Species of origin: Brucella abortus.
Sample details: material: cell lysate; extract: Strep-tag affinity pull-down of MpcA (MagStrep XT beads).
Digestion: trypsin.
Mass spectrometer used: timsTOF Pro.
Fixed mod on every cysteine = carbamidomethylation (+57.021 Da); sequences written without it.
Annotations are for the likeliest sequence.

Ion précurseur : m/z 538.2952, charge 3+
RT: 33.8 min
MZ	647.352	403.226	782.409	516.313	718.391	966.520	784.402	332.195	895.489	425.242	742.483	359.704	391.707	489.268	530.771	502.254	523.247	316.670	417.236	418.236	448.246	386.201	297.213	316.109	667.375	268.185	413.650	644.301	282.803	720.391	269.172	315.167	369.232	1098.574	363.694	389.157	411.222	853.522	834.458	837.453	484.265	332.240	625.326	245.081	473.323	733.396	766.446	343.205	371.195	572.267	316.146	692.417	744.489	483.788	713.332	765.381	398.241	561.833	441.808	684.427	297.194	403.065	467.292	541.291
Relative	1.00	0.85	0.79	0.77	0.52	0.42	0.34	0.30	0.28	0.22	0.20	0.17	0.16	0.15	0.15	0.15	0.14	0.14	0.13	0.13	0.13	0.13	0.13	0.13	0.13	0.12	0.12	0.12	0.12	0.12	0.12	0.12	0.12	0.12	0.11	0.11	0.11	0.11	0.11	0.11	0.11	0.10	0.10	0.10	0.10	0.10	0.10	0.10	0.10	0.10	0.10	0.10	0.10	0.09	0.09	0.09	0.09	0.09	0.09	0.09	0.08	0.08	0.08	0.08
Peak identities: 297.194 b_3, 315.167 y_3-NH3, 332.195 y_3, 359.704 y_7++, 371.195 internal VAAE, 386.201 y_4-NH3, 391.707 b_8++, 403.226 y_4, 448.246 b_9++, 467.292 b_5, 516.313 y_5, 647.352 y_6, 667.375 b_7, 718.391 y_7, 765.381 b_8-NH3, 782.409 b_8, 895.489 b_9, 966.520 b_10
Peptide call: KPAVAAEDLAMIAGQK
Estimated probability: 0.99
PTMs: none; Formula: C70H121N19O22S; Monoisotopic mass: 1611.8654 Da; Explained intensity: 52%; Cleavages seen: 9 of 15; Protein match: Large ribosomal subunit protein uL5 (rplE, Q57CS0); Taxon: Brucella abortus; Observed mass: 1611.864 Da